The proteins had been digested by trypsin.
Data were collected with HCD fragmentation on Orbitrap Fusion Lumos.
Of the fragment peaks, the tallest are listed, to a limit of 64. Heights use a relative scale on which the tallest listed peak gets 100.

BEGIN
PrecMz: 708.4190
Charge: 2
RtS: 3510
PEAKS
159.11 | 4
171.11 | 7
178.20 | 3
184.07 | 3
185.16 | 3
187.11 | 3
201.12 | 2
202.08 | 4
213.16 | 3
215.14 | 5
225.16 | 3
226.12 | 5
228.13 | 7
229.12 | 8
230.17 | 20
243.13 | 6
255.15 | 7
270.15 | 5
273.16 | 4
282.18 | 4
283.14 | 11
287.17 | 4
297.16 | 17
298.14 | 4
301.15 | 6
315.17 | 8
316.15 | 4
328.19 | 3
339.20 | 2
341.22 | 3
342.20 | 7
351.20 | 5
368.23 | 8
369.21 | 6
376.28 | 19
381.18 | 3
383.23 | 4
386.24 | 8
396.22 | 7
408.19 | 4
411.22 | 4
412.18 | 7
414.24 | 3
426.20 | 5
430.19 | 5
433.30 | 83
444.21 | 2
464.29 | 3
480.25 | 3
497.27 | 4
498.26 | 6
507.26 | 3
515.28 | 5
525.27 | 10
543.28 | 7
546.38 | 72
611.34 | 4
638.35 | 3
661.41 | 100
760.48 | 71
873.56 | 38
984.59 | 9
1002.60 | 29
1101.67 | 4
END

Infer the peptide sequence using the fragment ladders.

The precursor at m/z 708.4190 with charge 2+ has a neutral mass of 1414.823 Da.

y series, C-terminal residue first, counted from water plus a proton (19.018):
y1 376.28: +357.26 = K(+229.16)
y2 433.30: +57.02 = G
y3 546.38: +113.08 = L/I
y4 661.41: +115.03 = D
y5 760.48: +99.07 = V
y6 873.56: +113.08 = L/I
y7 1002.60: +129.04 = E
y8 1101.67: +99.07 = V
MH+ exceeds the last y ion by 314.16, corresponding to an unread stretch

b fragments, read from the N-terminus, starting with one proton (1.007):
b2 171.11: +170.10 = perhaps A + V, or G + L/I (order unknown)
b3 228.13: +57.02 = G
b4 315.17: +87.04 = S
b5 414.24: +99.07 = V
b6 543.28: +129.04 = E

The steps fix [170.10 Da]GSVELVDLGK[TMT6plex], where a mass stands for residues that they leave open. Leu and Ile weigh the same, so both are written L.

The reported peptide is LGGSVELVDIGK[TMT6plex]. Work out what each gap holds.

170.10 Da is LG, whose residues add up to 170.106.
Whole peptide: calculated 1414.823 Da, measured 1414.823.

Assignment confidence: confident
Annotation: 661.41 = y4+ | 433.30 = y2+ | 546.38 = y3+ | 760.48 = y5+ | 873.56 = y6+ | 1002.60 = y7+ | 230.17 = cleaved tag | 376.28 = y1+ | 297.16 = b4-H2O+ | 525.27 = b6-H2O+ | 984.59 = y7-H2O+ | 229.12 = internal VE | 386.24 = a5+ | 315.17 = b4+ | 543.28 = b6+ | 228.13 = b3+ | 171.11 = b2+ | 396.22 = b5-H2O+ | 342.20 = internal VEL | 243.13 = internal EL | 301.15 = internal GGSV | 515.28 = a6+ | 215.14 = internal EL-CO | 202.08 = internal GGS | 1101.67 = y8+ | 316.15 = internal SVE | 159.11 = internal SV-CO | 298.14 = internal SVE-H2O | 287.17 = a4+ | 187.11 = internal SV | 184.07 = internal GGS-H2O | 638.35 = b7-H2O+ | 414.24 = b5+ | 328.19 = internal LVD | 185.16 = internal LV-CO | 213.16 = internal LV | 201.12 = internal VE-CO